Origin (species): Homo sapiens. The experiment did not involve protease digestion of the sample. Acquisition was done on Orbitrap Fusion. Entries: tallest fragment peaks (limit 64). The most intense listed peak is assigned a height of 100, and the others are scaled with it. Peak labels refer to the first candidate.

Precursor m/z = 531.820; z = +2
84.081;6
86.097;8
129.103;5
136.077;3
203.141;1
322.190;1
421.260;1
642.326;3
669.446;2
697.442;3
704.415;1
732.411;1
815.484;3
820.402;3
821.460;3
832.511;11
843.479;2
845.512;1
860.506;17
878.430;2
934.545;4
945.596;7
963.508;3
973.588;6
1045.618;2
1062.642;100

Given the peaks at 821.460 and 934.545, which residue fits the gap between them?
A gap of 113.085 fits leucine or isoleucine (L/I), residue mass 113.084.

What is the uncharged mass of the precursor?
Taking the proton mass 1.00728 off the m/z and then multiplying by 2 gives 1061.625 Da.

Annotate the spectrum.
203.14 is y2, 821.46 is y7, 934.55 is y8, 697.44 is b6, 860.51 is b7, 973.59 is b8, 843.48 is b7-NH3, 669.45 is a6, 832.51 is a7, 945.60 is a8, 1062.64 is precursor, 84.08 is immonium K-NH3, 86.10 is immonium L/I, 136.08 is immonium Y

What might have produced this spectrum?
KLDRLAYIA
Probability correct: 99%

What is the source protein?
Large ribosomal subunit protein eL29 (RPL29, P47914), residues 92 to 100.

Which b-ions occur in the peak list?
b6, b7 and b8.